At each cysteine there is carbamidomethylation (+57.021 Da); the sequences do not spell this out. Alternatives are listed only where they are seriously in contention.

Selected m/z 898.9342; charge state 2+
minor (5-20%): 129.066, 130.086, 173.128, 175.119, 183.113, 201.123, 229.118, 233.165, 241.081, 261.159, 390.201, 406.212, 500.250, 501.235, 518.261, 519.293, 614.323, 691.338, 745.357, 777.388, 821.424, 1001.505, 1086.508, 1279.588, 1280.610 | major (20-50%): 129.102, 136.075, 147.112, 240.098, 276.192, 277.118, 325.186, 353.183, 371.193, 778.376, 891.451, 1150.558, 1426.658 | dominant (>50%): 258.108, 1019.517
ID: EQIFEMPTSGSAIMQK (confidence 99%)
Mods: none | Elemental formula: C77H125N19O26S2 | Error: +3.0 ppm | Intensity explained: 68% | Bonds covered: 9 of 15 | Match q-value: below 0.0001 | From protein: Photosystem I reaction center subunit II (psaD, G9FI62) | Neutral mass: 1795.854 Da | Order not shown by the fragments: E1-Q2, P7-T8, S9-A12, M14-Q15
Annotated peaks: y(1)-H2O at 129.102, y(1)-NH3 at 130.086, y(1) at 147.112, int. IF-CO at 233.165, b(2)-H2O at 240.098, b(2)-NH3 at 241.081, b(2) at 258.108, int. IF at 261.159, int. FE at 277.118, b(3)-H2O at 353.183, b(3) at 371.193, int. IFE at 390.201, y(3) at 406.212, b(4)-H2O at 500.250, b(4)-NH3 at 501.235, b(4) at 518.261, y(4) at 519.293, y(8) at 821.424, y(10)-H2O at 1001.505, y(10) at 1019.517, y(11) at 1150.558, y(12) at 1279.588, y(13) at 1426.658

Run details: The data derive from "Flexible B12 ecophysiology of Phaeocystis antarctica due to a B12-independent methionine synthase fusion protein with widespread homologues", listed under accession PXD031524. The sample was prepared from Phaeocystis antarctica. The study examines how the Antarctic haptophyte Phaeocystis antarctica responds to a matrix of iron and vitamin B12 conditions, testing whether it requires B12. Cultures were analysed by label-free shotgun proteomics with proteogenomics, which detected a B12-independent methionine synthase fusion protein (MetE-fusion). The enzyme used for digestion was trypsin. MS instrument: Q Exactive.